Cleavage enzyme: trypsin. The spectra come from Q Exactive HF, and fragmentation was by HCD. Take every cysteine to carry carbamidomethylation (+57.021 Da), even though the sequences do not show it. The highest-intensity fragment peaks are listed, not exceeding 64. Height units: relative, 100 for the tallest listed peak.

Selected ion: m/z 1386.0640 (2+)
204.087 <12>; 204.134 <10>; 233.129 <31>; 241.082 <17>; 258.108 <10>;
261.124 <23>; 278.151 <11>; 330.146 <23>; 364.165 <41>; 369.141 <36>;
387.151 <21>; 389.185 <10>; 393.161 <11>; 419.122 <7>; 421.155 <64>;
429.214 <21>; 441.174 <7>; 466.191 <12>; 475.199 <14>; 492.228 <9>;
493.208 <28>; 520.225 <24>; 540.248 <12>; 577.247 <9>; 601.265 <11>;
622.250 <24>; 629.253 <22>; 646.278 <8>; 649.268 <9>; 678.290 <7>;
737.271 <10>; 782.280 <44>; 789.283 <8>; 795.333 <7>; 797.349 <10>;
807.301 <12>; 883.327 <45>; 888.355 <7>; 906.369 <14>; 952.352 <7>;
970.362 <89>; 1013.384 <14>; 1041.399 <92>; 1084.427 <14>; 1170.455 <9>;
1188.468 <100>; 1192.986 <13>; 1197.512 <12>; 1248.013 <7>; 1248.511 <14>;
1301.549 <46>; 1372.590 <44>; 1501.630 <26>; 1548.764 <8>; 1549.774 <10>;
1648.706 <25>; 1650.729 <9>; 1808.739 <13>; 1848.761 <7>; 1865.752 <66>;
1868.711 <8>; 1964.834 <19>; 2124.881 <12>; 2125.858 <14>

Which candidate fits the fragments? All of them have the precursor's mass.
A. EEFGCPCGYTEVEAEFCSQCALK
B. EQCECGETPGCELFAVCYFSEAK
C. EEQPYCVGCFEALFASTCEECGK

Option: C; peptide: EEQPYCVGCFEALFASTCEECGK. Count of matched b and y ions: 0 for A, 1 for B and 20 for C.

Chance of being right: 99%
Identified fragments:
- y2, 204.134
- PY-CO internal, 233.129
- b2-H2O, 241.082
- EQ internal, 258.108
- PY internal, 261.124
- y3, 364.165
- b3-H2O, 369.141
- b3, 387.151
- QPY internal, 389.185
- CEE internal, 419.122
- PYC internal, 421.155
- b4-H2O, 466.191
- y4-H2O, 475.199
- y4, 493.208
- PYCV internal, 520.225
- PYCVG internal, 577.247
- y5, 622.250
- b5-H2O, 629.253
- y12-NH3^2+, 678.290
- PYCVGC internal, 737.271
- y6, 782.280
- b6-H2O, 789.283
- b6, 807.301
- y7, 883.327
- b7-H2O, 888.355
- b7, 906.369
- y8-H2O, 952.352
- y8, 970.362
- y9, 1041.399
- y10-H2O, 1170.455
- y10, 1188.468
- y20^2+, 1192.986
- y21-H2O^2+, 1248.013
- y21-NH3^2+, 1248.511
- y11, 1301.549
- y12, 1372.590
- y13, 1501.630
- y14, 1648.706
- y15, 1808.739
- y16, 1865.752
- y17, 1964.834